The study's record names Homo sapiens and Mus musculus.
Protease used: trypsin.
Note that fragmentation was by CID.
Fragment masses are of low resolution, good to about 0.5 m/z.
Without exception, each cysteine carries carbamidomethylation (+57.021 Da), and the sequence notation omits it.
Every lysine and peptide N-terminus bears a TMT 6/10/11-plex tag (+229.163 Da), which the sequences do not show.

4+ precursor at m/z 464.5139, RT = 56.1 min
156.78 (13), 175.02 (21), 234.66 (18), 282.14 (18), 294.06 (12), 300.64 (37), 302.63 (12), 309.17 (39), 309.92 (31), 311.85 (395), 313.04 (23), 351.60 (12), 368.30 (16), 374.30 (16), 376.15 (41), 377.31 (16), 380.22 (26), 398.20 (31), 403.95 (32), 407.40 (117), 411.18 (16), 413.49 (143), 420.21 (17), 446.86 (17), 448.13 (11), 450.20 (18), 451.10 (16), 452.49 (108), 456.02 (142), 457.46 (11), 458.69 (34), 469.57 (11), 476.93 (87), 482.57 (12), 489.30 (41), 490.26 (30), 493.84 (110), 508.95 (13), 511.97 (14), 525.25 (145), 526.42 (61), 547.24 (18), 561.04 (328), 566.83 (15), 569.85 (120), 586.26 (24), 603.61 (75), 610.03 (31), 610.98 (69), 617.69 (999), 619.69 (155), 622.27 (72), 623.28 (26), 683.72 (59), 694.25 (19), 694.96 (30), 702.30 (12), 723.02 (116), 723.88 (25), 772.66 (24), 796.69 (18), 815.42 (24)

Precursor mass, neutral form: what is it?
From (m/z − 1.00728) × 4 we get 1854.026 Da.

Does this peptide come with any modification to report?
No, nothing to report.

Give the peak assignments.
ion	m/z
y1 +R	175.02
y6	622.27
y8++ +AL	403.95
y9++ +P	452.49
b5	815.42
b6++ +H	476.93
b9++ +PAL	617.69
b12++ +PGG	723.02
b13++ +V	772.66
y6++ or y2	311.85
y5 or b7++	525.25
b8++ or b14+++	561.04
y6 13C	623.28

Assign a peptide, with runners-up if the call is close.
1. LAQCLHPALPGGVHR: secure

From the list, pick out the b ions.
b5, b6, b9, b12 and b13.